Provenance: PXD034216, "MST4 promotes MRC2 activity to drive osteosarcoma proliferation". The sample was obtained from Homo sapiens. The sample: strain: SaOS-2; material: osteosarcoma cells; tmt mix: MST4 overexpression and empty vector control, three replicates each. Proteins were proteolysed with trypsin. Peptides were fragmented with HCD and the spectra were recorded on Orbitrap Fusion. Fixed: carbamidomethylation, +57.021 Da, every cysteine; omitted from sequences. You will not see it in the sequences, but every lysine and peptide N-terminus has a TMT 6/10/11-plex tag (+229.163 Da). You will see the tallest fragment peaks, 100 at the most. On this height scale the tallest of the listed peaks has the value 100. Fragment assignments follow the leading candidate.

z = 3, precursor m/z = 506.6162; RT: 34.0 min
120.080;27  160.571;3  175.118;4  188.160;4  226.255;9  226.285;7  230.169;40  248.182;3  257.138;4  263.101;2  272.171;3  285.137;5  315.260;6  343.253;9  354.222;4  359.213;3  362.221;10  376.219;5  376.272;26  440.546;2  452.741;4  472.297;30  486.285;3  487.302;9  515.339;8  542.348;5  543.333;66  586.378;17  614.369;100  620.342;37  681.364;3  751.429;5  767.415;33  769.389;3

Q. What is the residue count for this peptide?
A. The peptide has 9 residues.

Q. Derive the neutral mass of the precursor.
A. Neutral mass = 3 × (m/z − 1.00728) = 1516.827 Da.

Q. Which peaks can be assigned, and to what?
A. 376.272 y1 +K | 620.342 y3 +DE | 767.415 y4 +F | 452.741 y5++ +H | 343.253 b1 +L | 472.297 b2 +E | 543.333 b3 +A | 614.369 b4 +A | 751.429 b5 +H | 376.219 b5++ | 487.302 y2-H2O | 315.260 a1 | 515.339 a3 | 586.378 a4 | 257.138 internal HF-CO | 263.101 internal FD | 285.137 internal HF | 120.080 immonium F | 230.169 tag ion

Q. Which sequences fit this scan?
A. LEAAHFDEK
Reliability: high

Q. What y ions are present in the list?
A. y1, y3, y4 and y5.